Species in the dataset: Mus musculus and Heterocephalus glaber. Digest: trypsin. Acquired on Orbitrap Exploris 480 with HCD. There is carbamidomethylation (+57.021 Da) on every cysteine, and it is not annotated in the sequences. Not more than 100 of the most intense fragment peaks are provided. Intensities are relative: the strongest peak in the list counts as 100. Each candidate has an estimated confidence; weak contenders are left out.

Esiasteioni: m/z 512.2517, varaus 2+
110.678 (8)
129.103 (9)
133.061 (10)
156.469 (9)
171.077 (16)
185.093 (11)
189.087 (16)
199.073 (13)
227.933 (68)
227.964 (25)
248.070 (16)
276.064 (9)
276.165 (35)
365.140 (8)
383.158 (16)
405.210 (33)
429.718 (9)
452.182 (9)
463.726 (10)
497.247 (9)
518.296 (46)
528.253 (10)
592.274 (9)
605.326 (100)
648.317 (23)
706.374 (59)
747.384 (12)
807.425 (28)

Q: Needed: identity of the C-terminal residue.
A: R, that is, arginine.

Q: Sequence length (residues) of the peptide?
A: A total of 9 residues.

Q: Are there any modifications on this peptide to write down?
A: None to report.

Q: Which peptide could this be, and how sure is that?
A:
1) ESTTSLETR (prob. 99%)

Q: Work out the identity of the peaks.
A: [(189.09, "a2"), (199.07, "b2-H2O"), (276.17, "y2"), (405.21, "y3"), (518.30, "y4"), (605.33, "y5"), (706.37, "y6"), (807.43, "y7")]